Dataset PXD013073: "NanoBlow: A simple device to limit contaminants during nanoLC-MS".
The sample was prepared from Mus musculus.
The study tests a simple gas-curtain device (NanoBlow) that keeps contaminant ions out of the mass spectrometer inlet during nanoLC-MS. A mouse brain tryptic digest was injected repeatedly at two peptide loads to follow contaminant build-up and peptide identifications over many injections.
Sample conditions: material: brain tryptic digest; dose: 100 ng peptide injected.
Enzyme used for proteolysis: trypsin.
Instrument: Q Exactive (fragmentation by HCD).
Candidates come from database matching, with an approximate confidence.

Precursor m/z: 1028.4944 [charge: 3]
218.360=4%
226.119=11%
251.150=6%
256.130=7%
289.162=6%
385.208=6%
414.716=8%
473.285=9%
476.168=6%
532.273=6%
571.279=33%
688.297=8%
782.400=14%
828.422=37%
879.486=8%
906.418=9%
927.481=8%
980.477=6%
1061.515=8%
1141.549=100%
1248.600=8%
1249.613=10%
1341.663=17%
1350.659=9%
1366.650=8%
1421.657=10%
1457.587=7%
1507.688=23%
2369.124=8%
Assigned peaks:
226.119 internal PQ
256.130 b3-H2O
289.162 y2
385.208 internal SLPS
414.716 y7++
473.285 y4
571.279 y10++
828.422 b8
927.481 b9
1141.549 y10
1341.663 y12
Likeliest peptide: ATTPQLTDVSEDLDQQSLPSEPEEALNR, high
Calculated mass: 3082.4578 Da
Mass error: +1.1 ppm
Protein match: Reticulophagy regulator 2 (Retreg2, Q6NS82)
Species: Mus musculus
Neutral mass: 3082.461 Da
Order not shown by the fragments: A1-D8, S10-Q16, S17-L18, P19-E21, P22-E24, A25-L26, N27-R28